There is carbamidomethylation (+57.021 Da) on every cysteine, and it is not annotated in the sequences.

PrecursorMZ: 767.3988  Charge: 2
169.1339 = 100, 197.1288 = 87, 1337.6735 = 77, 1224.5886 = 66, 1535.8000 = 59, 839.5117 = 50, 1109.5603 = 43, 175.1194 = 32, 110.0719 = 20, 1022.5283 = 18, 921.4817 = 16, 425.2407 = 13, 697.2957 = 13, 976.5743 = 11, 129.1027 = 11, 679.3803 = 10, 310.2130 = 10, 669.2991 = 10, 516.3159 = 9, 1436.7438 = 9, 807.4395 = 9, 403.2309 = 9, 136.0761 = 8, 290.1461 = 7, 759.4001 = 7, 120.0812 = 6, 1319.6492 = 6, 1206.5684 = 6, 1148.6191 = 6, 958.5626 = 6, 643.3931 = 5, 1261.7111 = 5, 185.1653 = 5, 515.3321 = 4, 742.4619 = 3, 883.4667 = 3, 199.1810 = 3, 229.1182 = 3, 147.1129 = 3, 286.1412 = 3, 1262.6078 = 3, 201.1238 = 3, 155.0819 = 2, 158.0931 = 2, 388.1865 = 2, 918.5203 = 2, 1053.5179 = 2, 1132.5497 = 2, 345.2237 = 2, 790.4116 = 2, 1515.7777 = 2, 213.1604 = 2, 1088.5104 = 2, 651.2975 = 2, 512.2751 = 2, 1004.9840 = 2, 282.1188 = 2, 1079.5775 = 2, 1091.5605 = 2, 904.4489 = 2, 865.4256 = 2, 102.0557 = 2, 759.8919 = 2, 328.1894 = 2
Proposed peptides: {"PVIDSTNQYLLDR": 0.99}
Molecular formula: C67H108N18O23; Calculated monoisotopic mass: 1532.7835 Da; Share of listed intensity explained: 68%; Bond coverage: 12 of 12; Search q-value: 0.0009; From protein: Bifunctional ligase/repressor BirA (birA, P06709); Location: 85-97; Order taken from the database: none
Interpreted peaks: 175.1194 -> y1, 290.1461 -> y2, 403.2309 -> y3, 516.3159 -> y4, 679.3803 -> y5, 807.4395 -> y6, 921.4817 -> y7, 1022.5283 -> y8, 1109.5603 -> y9, 1224.5886 -> y10, 1337.6735 -> y11, 1436.7438 -> y12, 197.1288 -> b2, 310.2130 -> b3, 425.2407 -> b4, 512.2751 -> b5, 158.0931 -> y1-NH3, 790.4116 -> y6-NH3, 904.4489 -> y7-NH3, 1091.5605 -> y9-H2O, 1206.5684 -> y10-H2O, 169.1339 -> a2, 185.1653 -> VI-CO internal, 201.1238 -> ID-CO internal, 213.1604 -> VI internal, 229.1182 -> ID internal, 328.1894 -> VID internal, 136.0761 -> Imm-Y

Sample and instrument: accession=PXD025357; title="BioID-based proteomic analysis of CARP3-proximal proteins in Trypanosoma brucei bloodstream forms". The sample was sourced from Trypanosoma brucei. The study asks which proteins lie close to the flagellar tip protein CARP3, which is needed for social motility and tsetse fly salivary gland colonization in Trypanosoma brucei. Digestion protease: trypsin. Spectra were acquired on Q Exactive. Where isotope peaks gave a fragment's charge, it was converted to its singly charged m/z.